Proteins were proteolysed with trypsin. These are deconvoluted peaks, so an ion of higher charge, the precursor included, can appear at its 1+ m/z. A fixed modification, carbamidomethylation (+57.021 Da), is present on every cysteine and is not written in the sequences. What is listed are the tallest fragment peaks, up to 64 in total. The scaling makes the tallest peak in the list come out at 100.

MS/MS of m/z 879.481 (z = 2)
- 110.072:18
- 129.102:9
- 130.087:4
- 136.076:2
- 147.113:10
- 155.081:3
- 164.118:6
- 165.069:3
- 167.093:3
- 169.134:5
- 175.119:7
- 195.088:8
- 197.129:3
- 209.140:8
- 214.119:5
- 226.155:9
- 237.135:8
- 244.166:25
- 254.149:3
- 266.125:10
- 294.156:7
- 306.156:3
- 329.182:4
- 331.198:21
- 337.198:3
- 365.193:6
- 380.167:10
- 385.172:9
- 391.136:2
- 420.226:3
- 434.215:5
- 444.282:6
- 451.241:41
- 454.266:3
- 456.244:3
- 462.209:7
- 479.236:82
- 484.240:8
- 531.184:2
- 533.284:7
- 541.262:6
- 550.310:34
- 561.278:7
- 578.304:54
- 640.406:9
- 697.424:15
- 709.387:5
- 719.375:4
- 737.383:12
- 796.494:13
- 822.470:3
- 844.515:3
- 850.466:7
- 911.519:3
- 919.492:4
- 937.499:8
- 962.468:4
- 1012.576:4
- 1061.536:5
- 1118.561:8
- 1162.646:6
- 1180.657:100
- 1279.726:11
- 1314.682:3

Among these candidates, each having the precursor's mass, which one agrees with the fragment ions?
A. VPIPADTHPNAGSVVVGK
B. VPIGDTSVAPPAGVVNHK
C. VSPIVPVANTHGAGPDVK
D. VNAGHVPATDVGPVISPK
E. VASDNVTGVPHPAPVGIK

Select D (VNAGHVPATDVGPVISPK).

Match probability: 99%
Fragment assignments:
mz,ion
110.072,imm. H
129.102,y_1-H2O
130.087,y_1-NH3
147.113,y_1
155.081,int GP
167.093,int GH-CO
169.134,int VP-CO
195.088,int GH
197.129,int VP
209.140,int HV-CO
214.119,b_2
226.155,y_2-H2O
237.135,int HV
244.166,y_2
254.149,int VGP
266.125,int AGH
294.156,int GHV
331.198,y_3
365.193,int AGHV
380.167,int NAGH
385.172,int PATD
444.282,y_4
451.241,a_5
462.209,b_5-NH3
479.236,b_5
484.240,int PATDV
541.262,int PATDVG
550.310,a_6
561.278,b_6-NH3
578.304,b_6
640.406,y_6
697.424,y_7
796.494,y_8
911.519,y_9
962.468,b_10
1012.576,y_10
1061.536,b_11
1118.561,b_12
1162.646,y_12-H2O
1180.657,y_12
1279.726,y_13
1314.682,b_14